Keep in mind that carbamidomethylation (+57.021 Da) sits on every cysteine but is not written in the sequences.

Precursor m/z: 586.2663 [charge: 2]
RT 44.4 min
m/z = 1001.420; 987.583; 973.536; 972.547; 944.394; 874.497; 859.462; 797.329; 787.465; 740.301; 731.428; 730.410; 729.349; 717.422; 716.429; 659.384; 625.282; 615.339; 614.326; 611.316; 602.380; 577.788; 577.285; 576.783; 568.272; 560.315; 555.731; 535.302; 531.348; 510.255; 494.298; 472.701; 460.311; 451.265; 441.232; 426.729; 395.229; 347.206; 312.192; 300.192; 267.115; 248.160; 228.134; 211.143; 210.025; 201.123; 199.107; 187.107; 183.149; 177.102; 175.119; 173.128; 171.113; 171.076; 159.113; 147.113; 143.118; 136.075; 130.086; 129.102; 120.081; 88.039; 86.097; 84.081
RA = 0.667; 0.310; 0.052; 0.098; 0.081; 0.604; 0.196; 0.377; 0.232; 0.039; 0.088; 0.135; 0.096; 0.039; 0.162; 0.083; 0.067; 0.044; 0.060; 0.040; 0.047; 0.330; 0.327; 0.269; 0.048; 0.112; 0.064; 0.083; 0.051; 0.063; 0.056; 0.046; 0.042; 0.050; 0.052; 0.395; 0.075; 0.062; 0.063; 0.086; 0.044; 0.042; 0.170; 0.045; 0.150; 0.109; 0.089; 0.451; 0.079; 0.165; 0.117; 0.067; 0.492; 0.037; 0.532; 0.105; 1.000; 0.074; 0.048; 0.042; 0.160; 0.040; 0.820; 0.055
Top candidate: AVGFGDDDFTK (99%)
Chemical formula: C52H74N12O19 | Theoretical neutral mass: 1170.5193 Da | Error: -1.1 ppm | Share of listed intensity explained: 33% | Bonds covered: 8 of 10 | Source protein: Dihydroxy-acid dehydratase (ilvD, P74689) | Position in protein: 25-35 | Residues the ladder does not order: A1-V2, G5-D6
Explained peaks: 84.081 -> immonium K-NH3, 88.039 -> immonium D, 120.081 -> immonium F, 129.102 -> y1-H2O, 130.086 -> y1-NH3, 143.118 -> a2, 147.113 -> y1, 171.113 -> b2, 228.134 -> b3, 248.160 -> y2, 395.229 -> y3, 472.701 -> y8++, 510.255 -> y4, 625.282 -> y5, 797.329 -> y7, 944.394 -> y8, 1001.420 -> y9

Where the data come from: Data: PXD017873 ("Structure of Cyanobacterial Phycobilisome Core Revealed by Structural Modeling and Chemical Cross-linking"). Material from Synechocystis sp. PCC 6803 substr. GT-S was analysed. Conditions of this sample: treatment: BS3 chemical cross-linking. Peptides were generated by digestion with trypsin. Source instrument: Q Exactive HF.